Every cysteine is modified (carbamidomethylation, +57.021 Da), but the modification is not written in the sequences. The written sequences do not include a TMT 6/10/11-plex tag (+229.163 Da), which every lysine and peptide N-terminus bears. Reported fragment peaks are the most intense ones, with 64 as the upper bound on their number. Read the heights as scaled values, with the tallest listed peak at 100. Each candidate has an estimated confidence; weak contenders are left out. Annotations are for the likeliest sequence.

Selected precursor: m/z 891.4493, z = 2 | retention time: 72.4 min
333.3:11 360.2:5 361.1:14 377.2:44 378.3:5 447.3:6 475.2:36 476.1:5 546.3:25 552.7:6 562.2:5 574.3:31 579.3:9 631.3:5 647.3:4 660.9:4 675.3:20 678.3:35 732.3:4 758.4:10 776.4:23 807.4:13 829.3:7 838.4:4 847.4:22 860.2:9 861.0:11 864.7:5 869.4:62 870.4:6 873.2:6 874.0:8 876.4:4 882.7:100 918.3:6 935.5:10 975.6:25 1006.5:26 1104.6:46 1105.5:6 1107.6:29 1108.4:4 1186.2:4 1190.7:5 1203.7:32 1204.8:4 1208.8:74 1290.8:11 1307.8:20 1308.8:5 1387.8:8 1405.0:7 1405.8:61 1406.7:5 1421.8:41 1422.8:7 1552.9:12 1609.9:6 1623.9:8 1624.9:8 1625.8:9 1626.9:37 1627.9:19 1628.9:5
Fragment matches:
ion	m/z
y3	377.2
y5	579.3
y6	678.3
y7	807.4
y8	935.5
y9	1006.5
y10	1107.6
y11	1208.8
y12	1307.8
y13	1421.8
b1	361.1
b2	475.2
b3	574.3
b4	675.3
b5	776.4
b6	847.4
b7	975.6
b8	1104.6
b9	1203.7
b10	1290.8
b11	1405.8
y3-NH3	360.2
y5-NH3	562.2
y8-NH3	918.3
y11-H2O	1190.7
b5-H2O	758.4
b6-H2O	829.3
b11-H2O	1387.8
a1	333.3
a2	447.3
a3	546.3
a4	647.3
prec-H2O++	882.7
y3 isotope	378.3
b2 isotope	476.1
b8 isotope	1105.5
y10 isotope	1108.4
b9 isotope	1204.8
y12 isotope	1308.8
b11 isotope	1406.7
y13 isotope	1422.8
Top hit: MNVTTAQEVSDTTR
P(correct): 99%
Modifications: only the fixed ones
Molecular formula: C69[13C]4H125N20[15N]O28S
Error: +0.7 ppm
Explained intensity: 77%
Backbone bonds with an ion: 11 of 13
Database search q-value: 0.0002
Protein's organism: Paratrimastix pyriformis
Observed mass: 1780.884 Da
Order not fixed by the main ion series: T12-R14

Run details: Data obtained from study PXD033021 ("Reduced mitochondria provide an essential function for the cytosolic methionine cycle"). The biological source of the sample is Paratrimastix pyriformis. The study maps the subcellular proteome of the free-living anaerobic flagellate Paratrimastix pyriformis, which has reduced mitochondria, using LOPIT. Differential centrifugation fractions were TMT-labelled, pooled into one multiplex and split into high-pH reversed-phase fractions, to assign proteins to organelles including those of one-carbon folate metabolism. Conditions of this sample: material: cells; tmt channels: differential centrifugation subcellular fractions (LOPIT). Digestion of the proteins employed trypsin. Acquired on Orbitrap Fusion with CID. Fragment tolerance: 0.5 m/z.